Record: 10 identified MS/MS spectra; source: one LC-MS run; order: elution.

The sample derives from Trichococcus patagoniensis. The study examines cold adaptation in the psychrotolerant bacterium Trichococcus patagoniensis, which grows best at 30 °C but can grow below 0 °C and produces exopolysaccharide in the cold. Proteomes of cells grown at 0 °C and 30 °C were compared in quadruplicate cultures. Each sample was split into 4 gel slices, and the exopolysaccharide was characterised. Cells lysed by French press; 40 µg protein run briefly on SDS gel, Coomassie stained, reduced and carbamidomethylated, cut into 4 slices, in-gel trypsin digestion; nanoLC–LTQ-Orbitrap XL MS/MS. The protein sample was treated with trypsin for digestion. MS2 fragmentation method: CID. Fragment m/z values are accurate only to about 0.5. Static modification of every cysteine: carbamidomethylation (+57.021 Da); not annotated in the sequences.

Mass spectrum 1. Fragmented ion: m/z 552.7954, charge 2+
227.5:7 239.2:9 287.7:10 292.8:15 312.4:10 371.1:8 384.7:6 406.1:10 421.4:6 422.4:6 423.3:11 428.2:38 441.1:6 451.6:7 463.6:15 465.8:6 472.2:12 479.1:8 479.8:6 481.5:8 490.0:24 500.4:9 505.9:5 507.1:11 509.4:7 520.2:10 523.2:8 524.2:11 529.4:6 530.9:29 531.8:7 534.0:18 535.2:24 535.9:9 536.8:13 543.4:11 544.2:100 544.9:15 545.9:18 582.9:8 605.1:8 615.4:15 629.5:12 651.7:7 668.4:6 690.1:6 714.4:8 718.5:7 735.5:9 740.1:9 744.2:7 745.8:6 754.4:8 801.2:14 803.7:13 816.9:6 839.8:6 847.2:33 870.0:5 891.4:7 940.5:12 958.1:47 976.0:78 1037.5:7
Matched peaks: 490.0 -> y4, 605.1 -> y5, 847.2 -> y7, 976.0 -> y8, 744.2 -> b6, 958.1 -> b8, 543.4 -> precursor-H2O 2+
Proposed peptides:
1. KEEIDELTK	confident
PTMs: none
Share of listed intensity explained: 24%
Protein match: 3-deoxy-D-arabinoheptulosonate-7-phosphate synthase (C8U37_10596, A0A2T5IN00)
Residues: 11-19

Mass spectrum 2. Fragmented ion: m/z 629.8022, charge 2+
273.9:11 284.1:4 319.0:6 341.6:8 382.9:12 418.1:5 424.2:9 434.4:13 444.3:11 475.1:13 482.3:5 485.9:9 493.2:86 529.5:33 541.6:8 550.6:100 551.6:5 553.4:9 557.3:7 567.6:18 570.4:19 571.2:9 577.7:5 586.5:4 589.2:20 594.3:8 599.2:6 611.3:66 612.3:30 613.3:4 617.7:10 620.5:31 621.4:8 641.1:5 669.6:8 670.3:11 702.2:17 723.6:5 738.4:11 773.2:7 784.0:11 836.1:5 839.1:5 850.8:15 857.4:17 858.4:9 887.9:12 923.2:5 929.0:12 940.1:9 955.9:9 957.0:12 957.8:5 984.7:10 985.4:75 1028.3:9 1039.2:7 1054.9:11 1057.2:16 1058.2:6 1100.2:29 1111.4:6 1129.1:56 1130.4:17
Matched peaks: 319.0 -> y3, 418.1 -> y4, 475.1 -> y5, 589.2 -> y6, 702.2 -> y7, 773.2 -> y8, 985.4 -> y10, 493.2 -> y10 2+, 1100.2 -> y11, 550.6 -> y11 2+, 586.5 -> y12 2+, 273.9 -> b3, 485.9 -> b5, 557.3 -> b6, 670.3 -> b7, 923.2 -> b10-NH3, 620.5 -> precursor-H2O 2+
Proposed peptides:
1. SADPDALNGVDGK	confident
PTMs: none
Share of listed intensity explained: 43%
Protein match: PepS aminopeptidase (C8U37_11095, A0A2T5IK37)
Residues: 105-117

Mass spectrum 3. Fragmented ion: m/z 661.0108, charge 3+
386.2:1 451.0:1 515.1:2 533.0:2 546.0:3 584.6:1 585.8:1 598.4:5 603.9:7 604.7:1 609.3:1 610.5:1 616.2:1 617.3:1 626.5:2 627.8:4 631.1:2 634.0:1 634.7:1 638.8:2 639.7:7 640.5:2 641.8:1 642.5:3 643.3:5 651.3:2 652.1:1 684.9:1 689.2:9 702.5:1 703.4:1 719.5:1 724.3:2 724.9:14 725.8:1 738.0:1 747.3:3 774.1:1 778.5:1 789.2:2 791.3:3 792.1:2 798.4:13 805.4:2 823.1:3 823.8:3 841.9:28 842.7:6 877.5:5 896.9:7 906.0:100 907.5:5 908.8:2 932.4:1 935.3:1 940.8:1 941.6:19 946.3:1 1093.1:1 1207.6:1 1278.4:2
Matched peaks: 639.7 -> y12 2+, 689.2 -> y13 2+, 724.9 -> y14 2+, 798.4 -> y15 2+, 841.9 -> y16 2+, 877.5 -> y17 2+, 906.0 -> y18 2+, 941.6 -> y19 2+, 896.9 -> y18-H2O 2+
Proposed peptides:
1. VAGASFAVANAEDGVKEFAK	confident
PTMs: none
Share of listed intensity explained: 65%
Protein match: Cof subfamily protein (Haloacid dehalogenase superfamily)/HAD superfamily hydrolase (TIGR01484 family) (C8U37_12317, A0A2T5IBP5)
Residues: 247-266

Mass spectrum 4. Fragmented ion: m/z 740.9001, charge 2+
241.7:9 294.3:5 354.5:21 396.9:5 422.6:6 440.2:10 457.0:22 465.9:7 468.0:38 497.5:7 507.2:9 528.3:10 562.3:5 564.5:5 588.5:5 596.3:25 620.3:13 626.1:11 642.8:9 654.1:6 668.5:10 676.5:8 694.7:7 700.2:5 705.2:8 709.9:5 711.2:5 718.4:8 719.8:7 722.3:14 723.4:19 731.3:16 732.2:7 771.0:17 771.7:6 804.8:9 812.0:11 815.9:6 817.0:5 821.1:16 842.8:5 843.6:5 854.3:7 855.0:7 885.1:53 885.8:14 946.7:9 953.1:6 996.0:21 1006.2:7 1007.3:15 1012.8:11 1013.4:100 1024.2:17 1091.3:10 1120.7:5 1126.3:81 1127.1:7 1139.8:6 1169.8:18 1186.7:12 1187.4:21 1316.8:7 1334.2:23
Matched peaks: 457.0 -> y3, 642.8 -> y5, 771.0 -> y6, 885.1 -> y7, 1013.4 -> y8, 507.2 -> y8 2+, 1126.3 -> y9, 620.3 -> y10 2+, 676.5 -> y11 2+, 705.2 -> y12 2+, 241.7 -> b3, 468.0 -> b5, 596.3 -> b6, 953.1 -> b9, 1024.2 -> b10, 1187.4 -> b11, 626.1 -> y5-NH3, 821.1 -> b8-NH3, 1006.2 -> b10-H2O, 1007.3 -> b10-NH3
Proposed peptides:
1. AGLLLQNQDAYFK	confident
PTMs: none
Share of listed intensity explained: 55%
Protein match: DNA repair protein RadA (radA, A0A2T5IJI1)
Residues: 346-358

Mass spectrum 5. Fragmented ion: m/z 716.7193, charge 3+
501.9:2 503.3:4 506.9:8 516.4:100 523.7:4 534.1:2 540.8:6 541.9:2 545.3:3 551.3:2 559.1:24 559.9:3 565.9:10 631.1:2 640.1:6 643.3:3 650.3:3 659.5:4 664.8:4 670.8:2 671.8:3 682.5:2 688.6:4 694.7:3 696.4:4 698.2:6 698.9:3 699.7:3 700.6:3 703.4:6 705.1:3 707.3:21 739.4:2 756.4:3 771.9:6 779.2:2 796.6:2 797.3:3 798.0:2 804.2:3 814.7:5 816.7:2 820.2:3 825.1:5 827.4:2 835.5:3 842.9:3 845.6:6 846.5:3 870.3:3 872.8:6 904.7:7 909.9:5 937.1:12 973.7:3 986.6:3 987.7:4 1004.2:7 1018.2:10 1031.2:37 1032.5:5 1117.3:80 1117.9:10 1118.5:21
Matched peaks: 650.3 -> y5, 707.3 -> y6, 820.2 -> y7, 1031.2 -> y9, 516.4 -> y9 2+, 565.9 -> y10 2+, 804.2 -> b7, 1117.3 -> b10, 559.1 -> b10 2+, 937.1 -> b17 2+, 1018.2 -> b9 or y18 2+
Proposed peptides:
1. IAAYHFTTLVPNLGM(ox)VQTR	confident
PTMs: oxidation on M15
Share of listed intensity explained: 58%
Protein match: GTPase Obg (obg, A0A2T5IKC8)
Residues: 187-205

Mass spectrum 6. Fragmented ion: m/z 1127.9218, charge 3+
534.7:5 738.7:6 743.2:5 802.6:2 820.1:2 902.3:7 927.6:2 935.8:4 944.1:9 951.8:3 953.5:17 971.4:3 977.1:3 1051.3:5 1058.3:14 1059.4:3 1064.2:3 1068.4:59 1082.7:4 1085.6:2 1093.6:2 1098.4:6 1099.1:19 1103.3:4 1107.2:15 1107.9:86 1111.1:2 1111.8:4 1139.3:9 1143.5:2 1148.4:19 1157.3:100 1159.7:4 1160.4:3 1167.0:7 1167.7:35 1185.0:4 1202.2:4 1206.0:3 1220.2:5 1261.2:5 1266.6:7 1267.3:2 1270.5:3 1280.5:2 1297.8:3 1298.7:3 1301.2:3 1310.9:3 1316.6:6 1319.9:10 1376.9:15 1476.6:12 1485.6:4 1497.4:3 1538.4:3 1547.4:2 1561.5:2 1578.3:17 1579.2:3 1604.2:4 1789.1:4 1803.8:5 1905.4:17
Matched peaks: 743.2 -> y6, 971.4 -> y8, 1068.4 -> y9, 534.7 -> y9 2+, 1167.7 -> y10, 1266.6 -> y11, 1476.6 -> y13, 1803.8 -> y16, 902.3 -> y16 2+, 1185.0 -> y20 2+, 1485.6 -> y26 2+, 1160.4 -> b12, 1316.6 -> b13, 1578.3 -> b15, 953.5 -> b18 2+, 1058.3 -> b20 2+, 1107.9 -> b21 2+, 1157.3 -> b22 2+, 1206.0 -> b23 2+, 1270.5 -> b24 2+, 1319.9 -> b25 2+, 1376.9 -> b26 2+, 1604.2 -> b30 2+, 1051.3 -> y9-NH3, 1143.5 -> b12-NH3, 1561.5 -> b15-NH3, 1099.1 -> b21-H2O 2+, 1148.4 -> b22-H2O 2+, 1579.2 -> b15 13C
Proposed peptides:
1. AGAIVIDNTSAFRM(ox)DPETPLVVPEVNPEDLR	confident
PTMs: oxidation on M14
Share of listed intensity explained: 75%
Protein match: Aspartate-semialdehyde dehydrogenase (asd, A0A2T5IRF1)
Residues: 89-119

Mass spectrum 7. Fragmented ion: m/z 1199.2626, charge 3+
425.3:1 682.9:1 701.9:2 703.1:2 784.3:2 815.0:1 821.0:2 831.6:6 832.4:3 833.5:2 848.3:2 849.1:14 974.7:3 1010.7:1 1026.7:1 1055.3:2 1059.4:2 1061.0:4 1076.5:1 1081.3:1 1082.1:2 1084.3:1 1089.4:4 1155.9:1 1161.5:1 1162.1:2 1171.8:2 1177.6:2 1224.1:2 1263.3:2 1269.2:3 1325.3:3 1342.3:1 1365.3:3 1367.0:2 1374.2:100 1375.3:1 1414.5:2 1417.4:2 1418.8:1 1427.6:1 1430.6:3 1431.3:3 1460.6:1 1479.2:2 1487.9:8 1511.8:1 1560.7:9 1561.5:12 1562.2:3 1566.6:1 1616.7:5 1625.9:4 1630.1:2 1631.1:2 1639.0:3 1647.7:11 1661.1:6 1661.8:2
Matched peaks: 1061.0 -> y21 2+, 1089.4 -> y22 2+, 1269.2 -> y25 2+, 1374.2 -> y27 2+, 1430.6 -> y28 2+, 1487.9 -> y29 2+, 1561.5 -> y30 2+, 1625.9 -> y31 2+, 849.1 -> b7, 1647.7 -> b15, 1365.3 -> y27-H2O 2+, 1616.7 -> y31-H2O 2+
Proposed peptides:
1. NCAEFNIPLMDIGTANQGIVHM(ox)VGPELGATQPGK	fairly confident
PTMs: oxidation on M22
Share of listed intensity explained: 63%
Protein match: 3-isopropylmalate dehydratase large subunit (leuC, A0A2T5IAZ2)
Residues: 88-121

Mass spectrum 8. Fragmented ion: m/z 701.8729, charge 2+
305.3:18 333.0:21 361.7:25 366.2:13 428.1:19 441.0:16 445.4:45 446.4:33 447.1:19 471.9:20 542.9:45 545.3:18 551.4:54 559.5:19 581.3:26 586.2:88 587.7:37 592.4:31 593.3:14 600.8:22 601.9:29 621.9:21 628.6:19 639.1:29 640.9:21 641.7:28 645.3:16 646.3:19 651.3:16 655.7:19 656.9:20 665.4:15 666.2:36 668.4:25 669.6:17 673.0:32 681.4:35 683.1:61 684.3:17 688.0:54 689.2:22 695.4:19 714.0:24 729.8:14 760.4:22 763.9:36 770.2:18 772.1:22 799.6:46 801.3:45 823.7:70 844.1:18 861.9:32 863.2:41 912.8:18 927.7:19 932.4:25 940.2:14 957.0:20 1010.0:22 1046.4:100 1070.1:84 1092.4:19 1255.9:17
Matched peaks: 333.0 -> y3, 688.0 -> y6, 801.3 -> y7, 932.4 -> y8, 1046.4 -> y9, 587.7 -> y10 2+, 601.9 -> b5, 844.1 -> b7, 428.1 -> y4-H2O, 940.2 -> b8-NH3
Proposed peptides:
1. DLQNMLEIIGEK	confident
PTMs: none
Share of listed intensity explained: 19%
Protein match: Adenylosuccinate lyase (C8U37_11340, A0A2T5IIG7)
Residues: 116-127

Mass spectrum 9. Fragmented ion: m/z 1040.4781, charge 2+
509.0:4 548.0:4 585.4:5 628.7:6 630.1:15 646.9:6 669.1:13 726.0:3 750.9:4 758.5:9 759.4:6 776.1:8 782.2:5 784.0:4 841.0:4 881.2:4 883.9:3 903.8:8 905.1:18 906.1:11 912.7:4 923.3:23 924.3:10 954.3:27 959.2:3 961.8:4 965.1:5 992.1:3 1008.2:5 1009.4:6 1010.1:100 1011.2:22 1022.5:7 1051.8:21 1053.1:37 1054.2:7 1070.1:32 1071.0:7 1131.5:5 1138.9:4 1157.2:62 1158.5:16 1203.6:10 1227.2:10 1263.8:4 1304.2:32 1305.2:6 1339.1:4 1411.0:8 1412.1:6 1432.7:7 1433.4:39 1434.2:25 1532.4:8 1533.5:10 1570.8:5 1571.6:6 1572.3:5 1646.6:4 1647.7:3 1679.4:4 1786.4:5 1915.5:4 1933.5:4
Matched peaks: 509.0 -> y5, 669.1 -> y6, 782.2 -> y7, 1010.1 -> y9, 1157.2 -> y10, 1304.2 -> y11, 1433.4 -> y12, 1532.4 -> y13, 1646.6 -> y14, 903.8 -> y15 2+, 954.3 -> y16 2+, 548.0 -> b5, 646.9 -> b6, 776.1 -> b7, 923.3 -> b8, 1070.1 -> b9, 1571.6 -> b13, 1786.4 -> b16, 1933.5 -> b17, 992.1 -> y9-H2O, 630.1 -> b6-NH3, 905.1 -> b8-H2O, 1053.1 -> b9-NH3, 1915.5 -> b17-H2O, 924.3 -> b8 13C, 1011.2 -> y9 13C, 1054.2 -> b9-NH3 13C, 1071.0 -> b9 13C, 1305.2 -> y11 13C, 1434.2 -> y12 13C, 1533.5 -> y13 13C, 1647.7 -> y14 13C
Proposed peptides:
1. TATCNVEFFPMLCGSAFK	confident
PTMs: only the fixed ones
Share of listed intensity explained: 73%
Protein match: Elongation factor G (fusA, A0A2T5IP98)
Residues: 247-264

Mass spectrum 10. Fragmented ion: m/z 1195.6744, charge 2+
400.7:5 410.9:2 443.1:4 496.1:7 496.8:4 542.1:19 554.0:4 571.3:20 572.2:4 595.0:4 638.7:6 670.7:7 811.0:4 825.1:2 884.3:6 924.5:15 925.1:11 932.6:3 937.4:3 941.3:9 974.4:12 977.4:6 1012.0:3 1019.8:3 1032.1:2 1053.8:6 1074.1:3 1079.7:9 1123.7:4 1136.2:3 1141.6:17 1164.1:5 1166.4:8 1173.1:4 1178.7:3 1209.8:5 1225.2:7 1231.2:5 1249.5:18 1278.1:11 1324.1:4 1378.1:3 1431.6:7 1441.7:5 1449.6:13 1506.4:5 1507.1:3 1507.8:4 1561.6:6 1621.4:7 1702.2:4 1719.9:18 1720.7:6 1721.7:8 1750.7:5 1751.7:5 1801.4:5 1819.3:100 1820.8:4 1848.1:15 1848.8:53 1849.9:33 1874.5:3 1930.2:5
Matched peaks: 884.3 -> y8, 941.3 -> y9, 1141.6 -> y11, 1848.8 -> y18, 925.1 -> y18 2+, 974.4 -> y19 2+, 443.1 -> b4, 542.1 -> b5, 811.0 -> b8, 1249.5 -> b12, 1449.6 -> b14, 554.0 -> y5-NH3, 1561.6 -> y15-H2O, 1431.6 -> b14-H2O, 571.3 -> y5 or y11 2+, 1849.9 -> y18 13C
Proposed peptides:
1. SELLVPGDIIVLEAGDVVPADIR	confident
PTMs: none
Share of listed intensity explained: 39%
Protein match: P-type Ca(2+) transporter (C8U37_10563, A0A2T5IMW7)
Residues: 136-158